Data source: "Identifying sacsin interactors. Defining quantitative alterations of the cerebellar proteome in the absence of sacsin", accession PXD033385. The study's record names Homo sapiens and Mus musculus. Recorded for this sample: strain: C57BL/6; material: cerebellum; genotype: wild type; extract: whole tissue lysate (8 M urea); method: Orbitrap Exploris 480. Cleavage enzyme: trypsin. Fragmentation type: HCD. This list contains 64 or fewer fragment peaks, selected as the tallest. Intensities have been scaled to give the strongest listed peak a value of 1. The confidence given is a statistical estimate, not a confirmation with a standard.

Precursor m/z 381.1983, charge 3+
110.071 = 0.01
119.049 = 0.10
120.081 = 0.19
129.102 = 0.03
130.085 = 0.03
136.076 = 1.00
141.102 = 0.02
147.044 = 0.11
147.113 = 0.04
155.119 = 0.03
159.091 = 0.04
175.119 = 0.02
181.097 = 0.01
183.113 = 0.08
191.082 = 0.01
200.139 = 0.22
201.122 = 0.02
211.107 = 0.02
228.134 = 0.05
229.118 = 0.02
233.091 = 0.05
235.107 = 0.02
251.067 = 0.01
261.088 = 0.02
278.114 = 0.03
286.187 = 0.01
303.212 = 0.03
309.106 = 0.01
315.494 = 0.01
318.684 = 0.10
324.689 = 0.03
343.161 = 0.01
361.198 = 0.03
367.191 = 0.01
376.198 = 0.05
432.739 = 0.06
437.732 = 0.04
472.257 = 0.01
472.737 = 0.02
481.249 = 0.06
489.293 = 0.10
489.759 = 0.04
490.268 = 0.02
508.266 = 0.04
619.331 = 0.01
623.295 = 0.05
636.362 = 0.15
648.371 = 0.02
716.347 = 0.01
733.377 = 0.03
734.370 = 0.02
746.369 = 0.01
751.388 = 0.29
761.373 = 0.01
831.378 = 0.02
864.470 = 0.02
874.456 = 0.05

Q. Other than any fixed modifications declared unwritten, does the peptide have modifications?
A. No modification to report.

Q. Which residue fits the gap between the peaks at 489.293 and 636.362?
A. The spacing comes out at 147.069. That corresponds to phenylalanine (F), residue mass 147.068.

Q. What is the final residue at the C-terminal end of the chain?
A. Residue: lysine (K).

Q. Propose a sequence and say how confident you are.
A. YNLDFWRK
Assignment confidence: 99%
Competing matches: none in contention

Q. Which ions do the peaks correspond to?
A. 120.081 Imm-F; 129.102 y1-H2O; 130.085 y1-NH3; 136.076 Imm-Y; 147.113 y1; 159.091 Imm-W; 200.139 internal-NL-CO; 201.122 internal-LD-CO; 228.134 internal-NL; 229.118 internal-LD; 261.088 b2-NH3; 278.114 b2; 286.187 y2-NH3; 303.212 y2; 318.684 y4++; 343.161 internal-NLD; 367.191 y5-H2O++; 376.198 y5++; 432.739 y6++; 481.249 y7-NH3++; 489.293 y3; 489.759 y7++; 619.331 y4-NH3; 636.362 y4; 733.377 y5-H2O; 751.388 y5; 864.470 y6

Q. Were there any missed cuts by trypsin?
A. Missed sites: 1, after R7.

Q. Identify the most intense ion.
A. Ion: Imm-Y. m/z: 136.076. Corresponds to the immonium ion of tyrosine.

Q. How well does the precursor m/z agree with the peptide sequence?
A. Compared with the calculated m/z (381.1978), the error amounts to +1.3 ppm.